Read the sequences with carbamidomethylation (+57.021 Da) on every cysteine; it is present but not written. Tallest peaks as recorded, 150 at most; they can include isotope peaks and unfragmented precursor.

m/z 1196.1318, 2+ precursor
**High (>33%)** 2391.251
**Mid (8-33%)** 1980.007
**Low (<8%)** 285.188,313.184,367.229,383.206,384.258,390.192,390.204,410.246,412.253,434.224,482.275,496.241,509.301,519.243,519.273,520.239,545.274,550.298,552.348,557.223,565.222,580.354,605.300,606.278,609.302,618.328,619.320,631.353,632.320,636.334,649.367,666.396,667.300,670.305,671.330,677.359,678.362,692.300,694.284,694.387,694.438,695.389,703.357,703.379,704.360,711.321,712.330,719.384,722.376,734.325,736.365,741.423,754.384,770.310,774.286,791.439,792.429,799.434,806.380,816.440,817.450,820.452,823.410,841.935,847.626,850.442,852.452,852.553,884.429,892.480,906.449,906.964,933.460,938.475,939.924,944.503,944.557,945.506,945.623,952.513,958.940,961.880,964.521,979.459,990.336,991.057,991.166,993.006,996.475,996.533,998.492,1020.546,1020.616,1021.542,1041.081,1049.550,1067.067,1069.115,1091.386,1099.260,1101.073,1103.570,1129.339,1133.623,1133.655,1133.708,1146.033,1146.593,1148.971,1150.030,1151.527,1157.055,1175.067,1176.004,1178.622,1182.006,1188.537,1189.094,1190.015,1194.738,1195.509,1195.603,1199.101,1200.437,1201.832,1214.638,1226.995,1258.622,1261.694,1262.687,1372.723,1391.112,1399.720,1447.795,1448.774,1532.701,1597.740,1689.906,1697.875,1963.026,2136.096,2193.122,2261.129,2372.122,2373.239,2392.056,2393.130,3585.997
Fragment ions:
390.19,y3
519.24,y4
632.32,y5
703.36,y6
816.44,y7
944.50,y8
1697.88,y14
1980.01,y17
2136.10,y19
2193.12,y20
1146.59,y21++
313.18,b4
412.25,b5
509.30,b6
694.39,b8
791.44,b9
892.48,b10
1020.55,b11
1133.62,b12
1261.69,b13
933.46,y16-NH3++
677.36,b8-NH3
285.19,a4
384.26,a5
2391.25,p
754.38,int. PTQIQW
678.36,b8-NH3 isotope
695.39,b8 isotope
704.36,y6 isotope
Candidate: VVGGVPANPTQIQWQIALEENK
Confidence: probable
Not ruled out: n/a
Modified residues: none
Mass error: -4.3 ppm
Share of listed intensity explained: 74%
Observed mass: 2390.249 Da
Order not fixed by the main ion series: A7-N8, E20-K22

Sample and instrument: Digestion of the proteins employed trypsin. Acquisition instrument: timsTOF Pro.